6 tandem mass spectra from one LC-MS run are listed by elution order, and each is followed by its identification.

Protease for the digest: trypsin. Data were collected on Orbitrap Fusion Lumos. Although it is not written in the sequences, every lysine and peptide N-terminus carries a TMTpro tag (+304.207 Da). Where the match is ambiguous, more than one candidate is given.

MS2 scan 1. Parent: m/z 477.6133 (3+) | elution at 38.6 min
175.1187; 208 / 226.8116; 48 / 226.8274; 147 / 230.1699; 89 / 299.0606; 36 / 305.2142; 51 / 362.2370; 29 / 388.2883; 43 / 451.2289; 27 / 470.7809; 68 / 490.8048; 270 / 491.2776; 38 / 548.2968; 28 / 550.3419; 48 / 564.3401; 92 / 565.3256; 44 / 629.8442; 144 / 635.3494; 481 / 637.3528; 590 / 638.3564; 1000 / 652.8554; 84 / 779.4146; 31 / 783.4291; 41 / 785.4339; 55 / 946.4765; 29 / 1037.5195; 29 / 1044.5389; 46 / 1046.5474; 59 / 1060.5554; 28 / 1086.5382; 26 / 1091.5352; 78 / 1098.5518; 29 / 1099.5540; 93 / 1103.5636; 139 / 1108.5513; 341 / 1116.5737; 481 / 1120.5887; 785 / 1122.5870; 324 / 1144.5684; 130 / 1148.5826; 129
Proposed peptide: GEGKFER
Confidence in the match: 90%
Calculated mass: 1429.8175 Da | Share of listed intensity explained: 13% | Cleavages seen: 6 of 6 | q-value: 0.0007
Ion assignments: b4^2 = 490.8048; y1 = 175.1187; b5^2 = 564.3401; y5^2 = 470.7809; cleaved tag = 305.2142; b2 = 491.2776; b1 = 362.2370; b3 = 548.2968; y3 = 451.2289

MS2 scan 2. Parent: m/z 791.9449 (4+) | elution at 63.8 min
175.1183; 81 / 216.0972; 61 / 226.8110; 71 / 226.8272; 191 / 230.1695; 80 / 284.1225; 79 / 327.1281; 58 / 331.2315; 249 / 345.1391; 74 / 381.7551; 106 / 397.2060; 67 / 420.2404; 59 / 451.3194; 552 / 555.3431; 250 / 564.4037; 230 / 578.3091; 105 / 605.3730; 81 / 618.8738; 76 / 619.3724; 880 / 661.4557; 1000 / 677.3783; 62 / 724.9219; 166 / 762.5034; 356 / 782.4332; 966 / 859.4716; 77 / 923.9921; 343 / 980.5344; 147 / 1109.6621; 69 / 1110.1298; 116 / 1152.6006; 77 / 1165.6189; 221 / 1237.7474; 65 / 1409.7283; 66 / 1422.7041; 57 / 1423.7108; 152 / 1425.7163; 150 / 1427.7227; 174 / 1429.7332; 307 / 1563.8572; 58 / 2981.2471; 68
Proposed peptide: TGDVKQPNDPGEITNEVTPIK
Confidence in the match: 99%
Calculated mass: 3163.7546 Da | Share of listed intensity explained: 75% | Cleavages seen: 14 of 20 | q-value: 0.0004
Ion assignments: y3 = 661.4557; b9^2 = 782.4332; b6^2 = 619.3724; y1 = 451.3194; y4 = 762.5034; b12^2 = 923.9921; b5^2 = 555.3431; y3^2 = 331.2315; y2 = 564.4037; b8^2 = 724.9219; b13^2 = 980.5344; y4^2 = 381.7551; b3 = 578.3091; int(PGE) = 284.1225; b11^2 = 859.4716; b16^2 = 1152.6006; int(TNE) = 345.1391; int(PGEI) = 397.2060; b6 = 1237.7474; b4 = 677.3783; int(TN) = 216.0972; int(PND) = 327.1281; b9 = 1563.8572

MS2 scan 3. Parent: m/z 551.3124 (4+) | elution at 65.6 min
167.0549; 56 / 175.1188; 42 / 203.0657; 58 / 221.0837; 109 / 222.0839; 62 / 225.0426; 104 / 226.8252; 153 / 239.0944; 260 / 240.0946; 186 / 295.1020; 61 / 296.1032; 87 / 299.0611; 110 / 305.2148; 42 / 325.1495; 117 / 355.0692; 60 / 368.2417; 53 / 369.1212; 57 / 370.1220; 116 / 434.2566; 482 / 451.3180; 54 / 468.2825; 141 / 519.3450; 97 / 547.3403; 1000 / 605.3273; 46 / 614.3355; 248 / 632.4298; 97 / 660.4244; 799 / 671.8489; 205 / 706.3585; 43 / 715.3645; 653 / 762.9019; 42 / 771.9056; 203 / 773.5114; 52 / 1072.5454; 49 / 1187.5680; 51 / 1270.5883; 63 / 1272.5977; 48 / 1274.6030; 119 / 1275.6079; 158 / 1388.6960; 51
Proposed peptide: ELLLSDEYAEQKR
Confidence in the match: 99%
Calculated mass: 2201.2189 Da | Share of listed intensity explained: 67% | Cleavages seen: 9 of 12 | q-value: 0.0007
Ion assignments: b2 = 547.3403; b3 = 660.4244; y9^2 = 715.3645; b1 = 434.2566; y7^2 = 614.3355; y8^2 = 671.8489; y10^2 = 771.9056; y5^2 = 468.2825; a3 = 632.4298; a2 = 519.3450; int(SD) = 203.0657; y3^2 = 368.2417; b4 = 773.5114; y7-H2O^2 = 605.3273; y9-H2O^2 = 706.3585; y10-H2O^2 = 762.9019; y1 = 175.1188; cleaved tag = 305.2148

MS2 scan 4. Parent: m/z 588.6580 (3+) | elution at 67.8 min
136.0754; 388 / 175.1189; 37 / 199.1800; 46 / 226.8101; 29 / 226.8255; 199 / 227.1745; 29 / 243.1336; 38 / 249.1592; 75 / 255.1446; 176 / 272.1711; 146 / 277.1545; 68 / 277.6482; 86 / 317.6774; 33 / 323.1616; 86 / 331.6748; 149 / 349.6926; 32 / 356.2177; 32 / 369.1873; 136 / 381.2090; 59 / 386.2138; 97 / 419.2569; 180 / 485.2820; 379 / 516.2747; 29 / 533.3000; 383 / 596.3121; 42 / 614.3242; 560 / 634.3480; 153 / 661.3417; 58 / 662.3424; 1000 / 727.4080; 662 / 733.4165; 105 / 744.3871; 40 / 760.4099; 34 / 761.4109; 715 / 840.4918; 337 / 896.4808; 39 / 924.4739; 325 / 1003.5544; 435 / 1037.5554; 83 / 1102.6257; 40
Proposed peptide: NNEVYLIEVNPR
Confidence in the match: 99%
Calculated mass: 1762.9538 Da | Share of listed intensity explained: 90% | Cleavages seen: 11 of 11 | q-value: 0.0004
Ion assignments: b3 = 662.3424; b4 = 761.4109; y6 = 727.4080; y5 = 614.3242; y8 = 1003.5544; imm. Y = 136.0754; b2 = 533.3000; y4 = 485.2820; y7 = 840.4918; b5 = 924.4739; b1 = 419.2569; y2-NH3 = 255.1446; a3 = 634.3480; y2 = 272.1711; y3-NH3 = 369.1873; a4 = 733.4165; y3 = 386.2138; b6 = 1037.5554; int(YL-CO) = 249.1592; int(YL) = 277.1545; int(LI-CO) = 199.1800; y5-H2O = 596.3121; b4-NH3 = 744.3871; y9 = 1102.6257; a5 = 896.4808; int(IE) = 243.1336; y1 = 175.1189; int(LIE) = 356.2177; b2-NH3 = 516.2747; int(LI) = 227.1745

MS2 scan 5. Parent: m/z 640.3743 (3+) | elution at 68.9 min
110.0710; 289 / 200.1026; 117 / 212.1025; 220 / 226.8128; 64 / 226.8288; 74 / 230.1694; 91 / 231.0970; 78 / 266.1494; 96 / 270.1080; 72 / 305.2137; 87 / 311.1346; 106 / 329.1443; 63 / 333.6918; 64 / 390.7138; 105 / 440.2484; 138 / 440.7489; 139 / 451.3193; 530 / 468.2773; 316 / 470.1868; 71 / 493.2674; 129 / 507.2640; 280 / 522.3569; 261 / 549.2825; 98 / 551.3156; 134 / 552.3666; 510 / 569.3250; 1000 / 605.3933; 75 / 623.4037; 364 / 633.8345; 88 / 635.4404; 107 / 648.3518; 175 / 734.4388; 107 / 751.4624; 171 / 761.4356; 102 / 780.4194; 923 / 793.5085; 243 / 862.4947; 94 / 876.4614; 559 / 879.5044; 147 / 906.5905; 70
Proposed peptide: DEVIDHLGTIAK
Confidence in the match: 99%
Calculated mass: 1918.1021 Da | Share of listed intensity explained: 35% | Cleavages seen: 9 of 11 | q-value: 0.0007
Ion assignments: b5 = 876.4614; y1 = 451.3193; imm. H = 110.0710; b6^2 = 507.2640; y2 = 522.3569; y5 = 793.5085; b3 = 648.3518; y3 = 635.4404; b4 = 761.4356; b2 = 549.2825; b9-H2O^2 = 633.8345; cleaved tag = 305.2137; y6 = 906.5905

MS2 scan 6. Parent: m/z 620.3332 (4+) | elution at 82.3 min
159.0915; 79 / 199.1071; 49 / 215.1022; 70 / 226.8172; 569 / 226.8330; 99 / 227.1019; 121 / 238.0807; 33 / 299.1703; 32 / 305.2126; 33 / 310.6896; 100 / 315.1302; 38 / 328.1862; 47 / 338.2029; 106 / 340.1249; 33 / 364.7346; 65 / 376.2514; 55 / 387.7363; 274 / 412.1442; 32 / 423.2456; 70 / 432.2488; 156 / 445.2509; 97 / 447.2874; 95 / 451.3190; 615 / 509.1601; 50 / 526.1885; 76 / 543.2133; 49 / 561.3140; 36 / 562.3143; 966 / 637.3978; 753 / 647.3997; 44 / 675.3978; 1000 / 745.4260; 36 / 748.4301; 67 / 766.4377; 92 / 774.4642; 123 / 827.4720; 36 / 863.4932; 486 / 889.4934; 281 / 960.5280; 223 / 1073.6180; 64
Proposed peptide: AADLVDALGQENNPEWK
Confidence in the match: 99%
Calculated mass: 2477.3047 Da | Share of listed intensity explained: 78% | Cleavages seen: 12 of 16 | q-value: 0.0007
Ion assignments: b4 = 675.3978; b3 = 562.3143; y2 = 637.3978; y1 = 451.3190; y4 = 863.4932; b6 = 889.4934; b7 = 960.5280; y4^2 = 432.2488; b5 = 774.4642; int(PE) = 227.1019; y2-NH3^2 = 310.6896; b2 = 447.2874; y3 = 766.4377; imm. W = 159.0915; y4-H2O^2 = 423.2456; int(VD) = 215.1022; y3-H2O = 748.4301; b8 = 1073.6180; b1 = 376.2514; int(PE-CO) = 199.1071; int(DLV) = 328.1862; a4 = 647.3997; int(GQE) = 315.1302; cleaved tag = 305.2126; int(LGQ) = 299.1703